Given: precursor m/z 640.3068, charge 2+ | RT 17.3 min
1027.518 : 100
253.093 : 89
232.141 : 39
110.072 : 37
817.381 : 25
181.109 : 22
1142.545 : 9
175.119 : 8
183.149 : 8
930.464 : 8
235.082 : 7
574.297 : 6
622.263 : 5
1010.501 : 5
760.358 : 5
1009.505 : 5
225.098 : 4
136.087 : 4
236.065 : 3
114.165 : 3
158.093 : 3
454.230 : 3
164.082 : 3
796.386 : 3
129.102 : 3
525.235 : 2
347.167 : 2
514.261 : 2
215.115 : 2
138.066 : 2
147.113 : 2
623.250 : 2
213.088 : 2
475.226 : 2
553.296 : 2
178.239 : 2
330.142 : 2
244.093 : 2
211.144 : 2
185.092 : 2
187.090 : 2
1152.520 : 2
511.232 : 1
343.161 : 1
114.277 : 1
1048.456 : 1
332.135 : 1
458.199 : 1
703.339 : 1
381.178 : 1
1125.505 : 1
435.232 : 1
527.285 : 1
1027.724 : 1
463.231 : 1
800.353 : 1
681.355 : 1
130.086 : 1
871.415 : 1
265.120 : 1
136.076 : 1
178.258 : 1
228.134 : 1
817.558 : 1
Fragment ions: 175.119 = y1, 232.141 = y2, 347.167 = y3, 475.226 = y4, 574.297 = y5, 703.339 = y6, 760.358 = y7, 817.381 = y8, 930.464 = y9, 1027.518 = y10, 514.261 = y10^2+, 1142.545 = y11, 253.093 = b2, 463.231 = b4, 158.093 = y1-17, 215.115 = y2-17, 330.142 = y3-17, 458.199 = y4-17, 800.353 = y8-17, 1009.505 = y10-18, 235.082 = b2-18, 332.135 = b3-18, 225.098 = a2, 435.232 = a4, 183.149 = internal-PI-28, 185.092 = internal-DP-28, 211.144 = internal-PI, 213.088 = internal-DP, 228.134 = internal-VQ, 244.093 = internal-QD, 343.161 = internal-VQD, 454.230 = internal-PIGGE, 553.296 = internal-PIGGEV, 110.072 = immonium H, 1010.501 = y10-18 M+1
Suggested sequence: HDPIGGEVQDGR, secure
Chemical formula: C52H82N18O20
Explained intensity: 84%
Bonds covered: 11 of 11
Observed mass: 1278.599 Da
Order not shown by the fragments: none

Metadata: Sample from Moorella thermoacetica ATCC 39073. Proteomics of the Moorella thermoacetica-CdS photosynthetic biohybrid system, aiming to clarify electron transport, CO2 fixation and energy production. Sample details: strain: ATCC 39073. Digestion was done with trypsin. Measured on Orbitrap Fusion Lumos (HCD).